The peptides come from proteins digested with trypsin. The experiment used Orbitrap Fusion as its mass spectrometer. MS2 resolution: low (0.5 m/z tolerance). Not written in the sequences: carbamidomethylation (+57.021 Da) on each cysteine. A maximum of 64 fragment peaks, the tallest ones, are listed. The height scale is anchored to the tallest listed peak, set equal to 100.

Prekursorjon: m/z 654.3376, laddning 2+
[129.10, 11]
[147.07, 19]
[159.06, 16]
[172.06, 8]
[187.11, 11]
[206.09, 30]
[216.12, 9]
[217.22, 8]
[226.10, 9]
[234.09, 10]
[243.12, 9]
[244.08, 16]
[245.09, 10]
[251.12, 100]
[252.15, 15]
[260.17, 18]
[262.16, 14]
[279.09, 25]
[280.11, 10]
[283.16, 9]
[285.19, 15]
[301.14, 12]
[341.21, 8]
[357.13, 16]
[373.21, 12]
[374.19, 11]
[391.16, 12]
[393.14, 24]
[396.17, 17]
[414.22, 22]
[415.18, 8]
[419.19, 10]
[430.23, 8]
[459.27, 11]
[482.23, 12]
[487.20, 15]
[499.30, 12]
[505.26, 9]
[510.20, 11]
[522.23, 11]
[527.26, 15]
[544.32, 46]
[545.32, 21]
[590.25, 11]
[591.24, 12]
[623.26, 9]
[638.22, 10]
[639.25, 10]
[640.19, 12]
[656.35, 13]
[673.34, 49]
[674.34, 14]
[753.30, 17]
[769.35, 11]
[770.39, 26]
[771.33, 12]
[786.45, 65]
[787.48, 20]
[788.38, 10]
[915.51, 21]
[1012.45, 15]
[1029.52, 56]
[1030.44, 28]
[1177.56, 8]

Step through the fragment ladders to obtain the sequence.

For precursor m/z 654.3376 and charge 2+: neutral mass 1306.661 Da.

For the y series, read from the C-terminus and start from water plus a proton (19.018):
y1 147.07: +128.05 = K/Q
y2 260.17: +113.10 = L/I
y3 373.21: +113.04 = L/I
y4 487.20: +113.99 = N
y5 544.32: +57.12 = G
y6 673.34: +129.02 = E
y7 786.45: +113.11 = L/I
y8 915.51: +129.06 = E
y9 1029.52: +114.01 = N
Going from the last y ion to the whole peptide (MH+): 278.15 = a gap (could be D + Y, or F + M, or M + M(+15.99), in either order)

Start at 1.007 (a proton) and follow the b series from the N-terminus:
b2 279.09: +278.08 = a gap (could be D + Y, or F + M, or M + M(+15.99), in either order)
b3 393.14: +114.05 = N
b4 522.23: +129.09 = E

The steps fix [278.08]NELEGNLL(K/Q), where a mass stands for residues that they leave open. L = Leu or Ile.

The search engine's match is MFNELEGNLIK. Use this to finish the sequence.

- MF: calculated 278.109, observed 278.08
Calculated mass 1306.659 Da; observed 1306.661 Da.

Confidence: 0.99
Peak labels: {"129.10": "y1-18", "147.07": "y1", "243.12": "y2-17", "251.12": "a2", "260.17": "y2", "279.09": "b2", "373.21": "y3", "393.14": "b3", "487.20": "y4", "522.23": "b4", "527.26": "y5-17", "544.32": "y5", "545.32": "y5 M+1", "656.35": "y6-17", "673.34": "y6", "674.34": "y6 M+1", "786.45": "y7", "787.48": "y7 M+1", "915.51": "y8", "1029.52": "y9"}